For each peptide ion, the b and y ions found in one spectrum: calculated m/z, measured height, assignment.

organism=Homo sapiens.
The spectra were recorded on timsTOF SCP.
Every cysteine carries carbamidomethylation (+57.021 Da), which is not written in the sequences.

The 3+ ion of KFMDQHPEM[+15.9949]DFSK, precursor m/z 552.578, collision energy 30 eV
234.145,0.42 = y2
276.171,0.31 = b2
381.213,0.48 = y3
386.663,0.86 = y6(2+)
394.181,0.51 = b6(2+)
435.189,1.00 = y7(2+)
496.240,0.38 = y4
503.719,0.53 = y8(2+)
507.229,0.49 = b8(2+)
522.238,0.46 = b4
567.748,0.45 = y9(2+)
580.747,0.56 = b9(2+)
625.261,0.36 = y10(2+)
638.260,0.54 = b10(2+)
643.276,0.30 = y5
650.297,0.79 = b5
690.782,0.44 = y11(2+)
711.794,0.45 = b11(2+)
755.310,0.42 = b12(2+)
764.316,0.54 = y12(2+)
772.318,0.41 = y6
787.356,0.22 = b6
869.371,0.41 = y7
1006.430,0.36 = y8
1249.515,0.04 = y10
1275.513,0.29 = b10

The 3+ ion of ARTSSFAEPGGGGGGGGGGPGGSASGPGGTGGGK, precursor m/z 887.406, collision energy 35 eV
318.177,0.72 = y4
419.225,0.46 = y5
503.257,0.32 = b5
572.273,0.82 = y15(2+)
600.784,0.74 = y16(2+)
616.786,0.72 = b14(2+)
629.295,1.00 = y17(2+)
630.321,0.57 = y8
645.297,0.64 = b15(2+)
650.326,0.43 = b6
687.342,0.38 = y9
721.363,0.40 = b7
730.829,0.96 = b18(2+)
759.340,0.60 = b19(2+)
774.374,0.47 = y10
800.359,0.72 = y23(2+)
845.411,0.39 = y11
850.405,0.79 = b8
864.888,0.68 = b22(2+)
905.907,0.48 = y26(2+)
908.404,0.40 = b23(2+)
970.428,0.58 = y27(2+)
987.438,0.93 = b25(2+)
1122.997,0.74 = y30(2+)
1200.532,0.32 = b31(2+)
1289.587,0.06 = b15
1428.646,0.31 = y20

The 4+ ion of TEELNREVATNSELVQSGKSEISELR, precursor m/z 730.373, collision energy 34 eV
231.098,0.79 = b2
360.140,0.50 = b3
436.709,0.67 = b7(2+)
486.243,0.61 = b8(2+)
504.278,1.00 = y4
521.762,0.46 = b9(2+)
553.296,0.65 = y10(2+)
572.286,0.84 = b10(2+)
587.267,0.66 = b5
617.325,0.52 = y11(2+)
617.362,0.29 = y5
629.307,0.51 = b11(2+)
666.859,0.62 = y12(2+)
672.823,0.34 = b12(2+)
723.402,0.62 = y13(2+)
737.344,0.27 = b13(2+)
787.923,0.59 = y14(2+)
831.439,0.40 = y15(2+)
833.436,0.41 = y7
872.411,0.60 = b7
888.460,0.79 = y16(2+)
938.984,0.85 = y17(2+)
971.479,0.60 = b8
974.503,0.48 = y18(2+)
1018.553,0.44 = y9
1043.524,0.39 = b19(2+)
1105.585,0.47 = y10
1151.562,0.54 = b21(2+)
1233.643,0.80 = y11

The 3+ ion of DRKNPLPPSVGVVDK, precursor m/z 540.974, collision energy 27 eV
262.140,0.31 = y2
306.167,0.36 = b5(2+)
361.208,0.37 = y3
362.709,1.00 = b6(2+)
400.230,0.19 = b3
400.729,0.33 = y8(2+)
411.235,0.29 = b7(2+)
449.256,0.86 = y9(2+)
514.273,0.51 = b4
517.298,0.26 = y5
552.812,0.37 = b10(2+)
611.326,0.23 = b5
611.346,0.30 = y12(2+)
616.366,0.30 = y6
703.398,0.25 = y7
724.410,0.47 = b6
800.451,0.80 = y8
897.504,0.56 = y9

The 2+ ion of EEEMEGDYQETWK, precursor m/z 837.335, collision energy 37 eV
388.135,1.00 = b3
434.240,0.21 = y3
519.176,0.90 = b4
563.282,0.70 = y4
648.218,0.74 = b5
705.240,0.53 = b6
854.404,0.10 = y6
969.431,0.58 = y7
1026.453,0.54 = y8
1155.495,0.74 = y9

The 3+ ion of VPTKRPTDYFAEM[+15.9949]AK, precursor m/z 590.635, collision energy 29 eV
365.185,0.62 = y3
565.265,0.47 = y5
594.766,0.75 = y10(2+)
672.816,0.77 = y11(2+)
703.359,0.76 = b12(2+)
712.333,0.41 = y6
787.388,0.53 = y13(2+)
835.914,1.00 = y14(2+)
875.397,0.56 = y7

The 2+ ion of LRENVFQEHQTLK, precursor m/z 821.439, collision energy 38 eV
361.245,1.00 = y3
399.235,0.67 = b3
489.303,0.62 = y4
612.346,0.70 = b5
626.362,0.49 = y5
755.405,0.43 = y6
887.473,0.53 = b7
1016.516,0.47 = b8
1030.532,0.61 = y8
1281.633,0.17 = b10

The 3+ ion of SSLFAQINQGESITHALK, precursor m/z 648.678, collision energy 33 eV
468.293,0.89 = y4
478.264,0.64 = y9(2+)
506.261,0.14 = b5
569.341,0.53 = y5
599.315,1.00 = y11(2+)
634.320,0.46 = b6
655.857,0.53 = y12(2+)
682.425,0.41 = y6
719.886,0.50 = y13(2+)
747.404,0.52 = b7
769.457,0.47 = y7
828.939,0.59 = y15(2+)
898.499,0.49 = y8
955.521,0.51 = y9
1083.579,0.44 = y10
1197.622,0.47 = y11
1375.685,0.06 = b13

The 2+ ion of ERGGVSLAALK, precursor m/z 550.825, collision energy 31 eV
260.197,0.30 = y2
331.234,0.74 = y3
400.194,0.78 = b4
402.271,0.86 = y4
499.262,1.00 = b5
586.294,0.58 = b6
699.378,0.57 = b7
770.416,0.65 = b8
815.499,0.73 = y9
841.453,0.71 = b9
954.537,0.63 = b10

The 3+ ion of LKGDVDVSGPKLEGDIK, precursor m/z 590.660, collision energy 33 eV
260.197,0.68 = y2
299.208,0.54 = b3
414.235,0.59 = b4
432.245,0.51 = y4
450.263,0.88 = y8(2+)
484.756,0.72 = b10(2+)
522.290,0.66 = y10(2+)
548.803,0.51 = b11(2+)
561.288,0.37 = y5
571.824,0.48 = y11(2+)
628.330,0.22 = b6
629.338,0.62 = y12(2+)
674.372,0.64 = y6
678.872,0.49 = y13(2+)
698.378,0.06 = b14(2+)
727.398,0.44 = b7
736.386,0.43 = y14(2+)
755.891,0.32 = b15(2+)
764.896,1.00 = y15(2+)
802.467,0.57 = y7
812.433,0.40 = b16(2+)
814.430,0.34 = b8
828.944,0.81 = y16(2+)
899.520,0.61 = y8
968.505,0.44 = b10
1043.573,0.52 = y10
1096.600,0.35 = b11
1257.668,0.28 = y12